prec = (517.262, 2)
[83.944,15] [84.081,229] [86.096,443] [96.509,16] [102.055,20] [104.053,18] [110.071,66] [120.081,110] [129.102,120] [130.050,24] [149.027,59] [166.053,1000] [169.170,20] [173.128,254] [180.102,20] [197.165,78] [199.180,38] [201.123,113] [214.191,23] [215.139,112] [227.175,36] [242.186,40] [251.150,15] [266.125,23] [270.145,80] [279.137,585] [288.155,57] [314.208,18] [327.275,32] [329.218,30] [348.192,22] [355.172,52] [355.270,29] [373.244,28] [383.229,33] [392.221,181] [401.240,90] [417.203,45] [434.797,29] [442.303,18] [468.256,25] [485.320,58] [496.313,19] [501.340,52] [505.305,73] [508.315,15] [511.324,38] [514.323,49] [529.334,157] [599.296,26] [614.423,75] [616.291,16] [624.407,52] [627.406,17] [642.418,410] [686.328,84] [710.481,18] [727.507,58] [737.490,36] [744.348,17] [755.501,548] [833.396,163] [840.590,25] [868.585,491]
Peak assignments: [(86.096, "imm L/I"), (173.128, "a2"), (833.396, "y7"), (201.123, "b2"), (120.081, "imm F"), (686.328, "y6"), (110.071, "imm H"), (355.172, "y3"), (417.203, "y7²⁺"), (599.296, "y5"), (468.256, "y4"), (348.192, "b3"), (104.053, "imm M")]
Suggested sequence: SLFSMLHQA
P(correct): 0.98
Other contenders: -
Mods: none
Calculated monoisotopic mass: 1032.5063 Da
Matched intensity: 21%
From protein: Cytoplasmic dynein 1 heavy chain 1 (DYNC1H1, Q14204)
Position in protein: 2457-2465
Protein's organism: Homo sapiens
Precursor neutral mass: 1032.509 Da
Order not fixed by the main ion series: S1-L2, H7-A9
Likely also present: KLSSLIILM(ox), 2+, precursor 517.32. Ions: y1 166.053, b2 242.186, y2 279.137, b3 329.218, y3 392.221, y4 505.305, b5 529.334, b6 642.418, b7 755.501, b8 868.585

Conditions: This sample is of Homo sapiens origin. Sample details: run type: fraction series; strain: SK-N-MC expressing HLA-A*02:01; material: cells; health: Ewing sarcoma; treatment: interferon gamma; dose: 100 IU/mL; time: 24 h; extract: HLA class I peptides (bb7.2 immunoprecipitation); fraction: 10. Prep note: protease digestion skipped. For these measurements the instrument was Orbitrap Fusion and fragmentation was done by HCD.